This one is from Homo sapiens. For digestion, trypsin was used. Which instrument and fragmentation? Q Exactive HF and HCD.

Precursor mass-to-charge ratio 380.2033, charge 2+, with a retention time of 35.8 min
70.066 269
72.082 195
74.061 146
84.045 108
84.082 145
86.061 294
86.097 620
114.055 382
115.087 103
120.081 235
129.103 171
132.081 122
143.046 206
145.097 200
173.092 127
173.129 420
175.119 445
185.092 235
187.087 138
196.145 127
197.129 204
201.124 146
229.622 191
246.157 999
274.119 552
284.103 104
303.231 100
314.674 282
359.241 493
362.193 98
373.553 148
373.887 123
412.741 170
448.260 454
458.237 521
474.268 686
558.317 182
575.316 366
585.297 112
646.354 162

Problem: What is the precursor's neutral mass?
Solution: It is 758.392 Da, since (m/z − 1.00728) × 2 gives that value.

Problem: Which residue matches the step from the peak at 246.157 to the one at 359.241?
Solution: The gap equals 113.084 and corresponds to leucine or isoleucine (L/I), which has a residue mass of 113.084.

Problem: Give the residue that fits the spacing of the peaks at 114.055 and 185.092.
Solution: The gap amounts to 71.037; the matching residue is alanine (A) at residue mass 71.037.

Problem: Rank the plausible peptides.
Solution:
- (ac)-AATDIAR (near certain)

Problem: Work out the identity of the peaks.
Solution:
74.061  immonium T
86.061  a1
86.097  immonium L/I
114.055  b1
145.097  int AT-CO
173.092  int AT
175.119  y1
185.092  b2
246.157  y2
314.674  y6-H2O²⁺
359.241  y3
474.268  y4
575.316  y5
646.354  y6